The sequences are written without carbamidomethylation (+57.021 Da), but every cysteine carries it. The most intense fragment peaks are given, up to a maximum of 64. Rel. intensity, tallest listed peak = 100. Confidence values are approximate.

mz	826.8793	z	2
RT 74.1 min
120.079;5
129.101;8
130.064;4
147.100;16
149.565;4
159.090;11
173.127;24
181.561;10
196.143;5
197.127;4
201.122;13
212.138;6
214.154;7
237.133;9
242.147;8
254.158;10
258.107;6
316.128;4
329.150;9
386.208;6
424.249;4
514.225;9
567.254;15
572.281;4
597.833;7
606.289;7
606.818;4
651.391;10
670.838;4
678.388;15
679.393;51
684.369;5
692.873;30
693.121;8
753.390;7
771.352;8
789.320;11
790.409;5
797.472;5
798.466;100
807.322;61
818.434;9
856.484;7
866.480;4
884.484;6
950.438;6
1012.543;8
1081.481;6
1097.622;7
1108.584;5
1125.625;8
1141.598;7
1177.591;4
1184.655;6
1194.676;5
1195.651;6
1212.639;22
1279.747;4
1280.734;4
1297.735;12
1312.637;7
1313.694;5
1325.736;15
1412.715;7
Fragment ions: {"a2": 173.127, "b2": 201.122, "immonium W": 159.090, "y5": 606.289, "y8": 950.438, "y9": 1081.481, "b4": 386.208, "y7": 790.409, "b5": 572.281}
Best match: SLANWMCLAKWESG
Posterior probability: 0.90
Also possible: none in contention
Modifications: only the fixed ones | Chemical formula: C73H109N19O21S2 | Calculated mass: 1651.7487 Da | Precursor mass error: -2.8 ppm | Share of listed intensity explained: 12% | Backbone bonds with an ion: 6 of 13 | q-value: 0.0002 | From protein: Lysozyme C (LYZ, P61626) | Position in protein: 42-55 | Species: Homo sapiens

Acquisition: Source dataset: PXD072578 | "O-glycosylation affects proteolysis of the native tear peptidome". Derived from Homo sapiens. Endogenous (native) tear fluid peptides were profiled to characterise circulating O-glycopeptides and how O-glycan proximity affects proteolytic cleavage. Tear fluid from two individual donors and one pooled sample was analysed label-free without enzymatic digestion. Recorded for this sample: material: tear fluid; extract: endogenous peptides (10 kDa filtrate). Was there a digestion step? No, the peptides were measured without protease treatment. These are HCD spectra acquired on Orbitrap Eclipse.